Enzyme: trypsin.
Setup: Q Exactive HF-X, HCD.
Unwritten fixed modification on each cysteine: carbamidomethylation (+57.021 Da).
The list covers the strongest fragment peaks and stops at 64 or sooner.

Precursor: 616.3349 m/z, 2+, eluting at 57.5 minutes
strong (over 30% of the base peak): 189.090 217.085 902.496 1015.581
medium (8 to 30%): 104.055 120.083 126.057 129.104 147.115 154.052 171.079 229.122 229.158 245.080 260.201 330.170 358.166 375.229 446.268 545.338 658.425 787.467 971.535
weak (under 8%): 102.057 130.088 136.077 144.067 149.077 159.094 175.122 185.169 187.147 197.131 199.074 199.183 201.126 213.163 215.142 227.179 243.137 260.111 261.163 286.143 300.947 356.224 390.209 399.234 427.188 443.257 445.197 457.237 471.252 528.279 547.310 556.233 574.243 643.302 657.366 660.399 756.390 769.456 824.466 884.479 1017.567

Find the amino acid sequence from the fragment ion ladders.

Precursor m/z 616.3349 at 2+ works out to 1230.655 Da neutral mass.

y series, read from the C-terminus, starting from water plus a proton (19.018):
y1 147.115: +128.097 = K
y2 260.201: +113.086 = L/I
y3 375.229: +115.028 = D
y4 446.268: +71.039 = A
y5 545.338: +99.070 = V
y6 658.425: +113.087 = L/I
y7 787.467: +129.042 = E
y8 902.496: +115.029 = D
y9 1015.581: +113.085 = L/I
From: last y ion; to: whole peptide (MH+); difference: 216.08 = a gap that may be D + T, or E + S (this step gives no order)

b ions, from the N-terminus, starting at a proton (1.007):
b2 217.085: +216.078 = a gap that may be D + T, or E + S (this step gives no order)
b3 330.170: +113.085 = L/I
b4 445.197: +115.027 = D
b5 574.243: +129.046 = E

Result: [gap 216.078]LDELVADLK, incomplete where a mass is shown. I and L are not distinguished.

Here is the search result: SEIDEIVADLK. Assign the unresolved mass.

- SE: calculated 216.075, observed 216.078
Whole peptide: calculated 1230.634 Da, measured 1230.655.

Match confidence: 99%
Fragment annotation: 102.057 = Imm-E, 129.104 = y1-H2O+, 130.088 = y1-NH3+, 147.115 = y1+, 185.169 = int IV-CO, 189.090 = a2+, 199.074 = b2-H2O+, 201.126 = int ID-CO, 213.163 = int IV, 215.142 = int EI-CO, 217.085 = b2+, 229.122 = int ID, 243.137 = int EI, 245.080 = int DE, 260.201 = y2+, 286.143 = int VAD, 330.170 = b3+, 358.166 = int EID, 375.229 = y3+, 427.188 = b4-H2O+, 445.197 = b4+, 446.268 = y4+, 457.237 = int DEIV, 471.252 = int IDEI, 545.338 = y5+, 556.233 = b5-H2O+, 574.243 = b5+, 658.425 = y6+, 769.456 = y7-H2O+, 787.467 = y7+, 884.479 = y8-H2O+, 902.496 = y8+, 1015.581 = y9+